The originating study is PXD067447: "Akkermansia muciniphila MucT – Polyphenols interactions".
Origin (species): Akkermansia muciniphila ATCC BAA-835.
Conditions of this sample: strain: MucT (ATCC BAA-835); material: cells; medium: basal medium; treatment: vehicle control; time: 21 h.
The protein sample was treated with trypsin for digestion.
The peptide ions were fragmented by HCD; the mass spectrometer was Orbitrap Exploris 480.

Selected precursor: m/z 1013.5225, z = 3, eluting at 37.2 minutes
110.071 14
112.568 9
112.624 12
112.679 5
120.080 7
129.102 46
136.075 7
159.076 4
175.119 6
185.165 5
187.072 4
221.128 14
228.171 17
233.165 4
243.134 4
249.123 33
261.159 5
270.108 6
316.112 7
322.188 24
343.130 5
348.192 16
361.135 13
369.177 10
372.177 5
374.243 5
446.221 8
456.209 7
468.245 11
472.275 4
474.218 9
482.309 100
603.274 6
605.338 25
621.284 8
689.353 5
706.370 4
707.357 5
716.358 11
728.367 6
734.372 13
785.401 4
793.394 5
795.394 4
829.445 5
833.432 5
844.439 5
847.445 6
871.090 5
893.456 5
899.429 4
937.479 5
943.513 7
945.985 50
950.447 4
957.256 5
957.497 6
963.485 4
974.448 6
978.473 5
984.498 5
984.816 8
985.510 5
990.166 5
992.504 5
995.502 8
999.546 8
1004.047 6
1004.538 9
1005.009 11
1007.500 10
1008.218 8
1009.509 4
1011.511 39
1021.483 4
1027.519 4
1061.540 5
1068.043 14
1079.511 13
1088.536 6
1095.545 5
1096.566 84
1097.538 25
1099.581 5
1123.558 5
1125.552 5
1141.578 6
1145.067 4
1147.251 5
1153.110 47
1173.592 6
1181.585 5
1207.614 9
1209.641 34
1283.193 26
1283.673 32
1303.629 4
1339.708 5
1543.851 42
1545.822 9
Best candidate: GTSDIFLLGIMPQGSSVKKGESVAQADFR, very strong, 99%
Modifications: none
Elemental formula: C133H216N36O43S
Monoisotopic mass: 3037.5543 Da
Backbone bonds with an ion: 16 of 28
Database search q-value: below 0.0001
Protein match: HlyD family efflux transporter periplasmic adaptor subunit (Amuc_0694, B2UPZ6)
Position in protein: 46-74
Neutral mass: 3037.546 Da
Order not shown by the fragments: G1-T2, S3-D4, P12-Q13, G14-K18, G20-E21, S22-V23, A24-D27
What each peak is: y1+ = 175.119 | y2+ = 322.188 | y6+ = 707.357 | y8+ = 893.456 | y10+ = 1079.511 | y11+ = 1207.614 | y16++ = 833.432 | y18++ = 945.985 | y19++ = 1011.511 | y20++ = 1068.043 | y21++ = 1096.566 | y22++ = 1153.110 | y23++ = 1209.641 | y24++ = 1283.193 | y25++ = 1339.708 | b2+ = 159.076 | b4+ = 361.135 | b5+ = 474.218 | b6+ = 621.284 | b7+ = 734.372 | b8+ = 847.445 | y18-NH3++ = 937.479 | b4-H2O+ = 343.130 | b5-H2O+ = 456.209 | b6-H2O+ = 603.274 | b7-H2O+ = 716.358 | b8-H2O+ = 829.445 | b10-H2O+ = 999.546 | a5+ = 446.221 | int(IFL) = 374.243 | imm. F = 120.080